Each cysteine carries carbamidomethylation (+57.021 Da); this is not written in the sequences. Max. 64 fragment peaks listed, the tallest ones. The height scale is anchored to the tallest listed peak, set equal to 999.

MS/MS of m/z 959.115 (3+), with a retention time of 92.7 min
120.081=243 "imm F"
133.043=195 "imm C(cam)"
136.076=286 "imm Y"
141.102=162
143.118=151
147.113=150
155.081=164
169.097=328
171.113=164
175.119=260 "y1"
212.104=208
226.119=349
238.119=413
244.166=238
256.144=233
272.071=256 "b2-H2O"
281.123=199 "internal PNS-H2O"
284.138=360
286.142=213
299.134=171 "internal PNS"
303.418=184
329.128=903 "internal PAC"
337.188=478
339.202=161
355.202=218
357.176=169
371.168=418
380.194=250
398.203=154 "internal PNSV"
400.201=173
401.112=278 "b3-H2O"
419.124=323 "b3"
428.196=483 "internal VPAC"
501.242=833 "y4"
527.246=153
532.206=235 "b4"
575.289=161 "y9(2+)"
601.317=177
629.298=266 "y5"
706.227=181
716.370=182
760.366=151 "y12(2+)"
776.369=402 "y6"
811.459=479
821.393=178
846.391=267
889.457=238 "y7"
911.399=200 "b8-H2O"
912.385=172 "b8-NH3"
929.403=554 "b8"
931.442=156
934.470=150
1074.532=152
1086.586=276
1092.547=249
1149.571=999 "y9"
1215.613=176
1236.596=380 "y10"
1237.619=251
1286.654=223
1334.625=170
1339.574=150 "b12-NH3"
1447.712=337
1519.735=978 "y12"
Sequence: ECELPNSVPACVPWSPYLFQPNDR
Estimated confidence: high, 90%
Modifications: only the fixed ones
Calculated monoisotopic mass: 2874.3105 Da
Intensity explained: 51%
Bonds covered: 11 of 23
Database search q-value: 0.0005
Protein match: Complement factor I (Cfi, Q61129)
Residues: 463-486
Organism: Mus musculus
Precursor neutral mass: 2874.323 Da

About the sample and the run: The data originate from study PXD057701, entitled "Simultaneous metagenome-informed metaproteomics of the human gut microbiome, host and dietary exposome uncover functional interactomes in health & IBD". Species listed for the study: Homo sapiens and Mus musculus. Digestion of the proteins employed trypsin. These are HCD spectra.